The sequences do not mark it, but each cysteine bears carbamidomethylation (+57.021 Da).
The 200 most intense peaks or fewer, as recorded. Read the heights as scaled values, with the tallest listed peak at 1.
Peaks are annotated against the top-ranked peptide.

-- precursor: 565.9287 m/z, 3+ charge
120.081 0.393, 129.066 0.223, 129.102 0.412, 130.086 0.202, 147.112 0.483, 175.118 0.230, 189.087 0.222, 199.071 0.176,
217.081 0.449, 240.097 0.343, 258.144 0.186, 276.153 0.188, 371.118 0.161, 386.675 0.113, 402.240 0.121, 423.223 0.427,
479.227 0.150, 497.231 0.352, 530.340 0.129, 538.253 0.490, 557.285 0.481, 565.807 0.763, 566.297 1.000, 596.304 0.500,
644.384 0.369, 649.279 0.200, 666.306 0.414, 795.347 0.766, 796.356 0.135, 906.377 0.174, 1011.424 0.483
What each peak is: 147.112 y1 +K, 276.153 y2 +E, 423.223 y3 +F, 538.253 y4 +D, 666.306 y5 +Q, 795.347 y6 +E, 1011.424 y8 +SE, 129.102 y1-H2O, 130.086 y1-NH3, 258.144 y2-H2O, 649.279 y5-NH3, 906.377 y7-H2O, 240.097 b2-H2O, 497.231 b4-H2O, 596.304 b5-H2O, 189.087 int SE-CO, 199.071 int SE-H2O, 217.081 int SE, 120.081 imm. F, 796.356 y6 13C
Possible sequences:
* EQKEVASEEQDFEK | very high
PTMs: none | Formula: C71H110N18O30 | Cleavages seen: 7 of 13 | Measured neutral mass: 1694.764 Da | Residues the ladder does not order: E1-A6, S7-E8

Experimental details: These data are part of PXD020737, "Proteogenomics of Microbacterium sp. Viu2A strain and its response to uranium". Material from Microbacterium sp. was analysed. The sample: strain: Viu2A. Digest: trypsin. Tandem mass spectra were obtained on Q Exactive HF.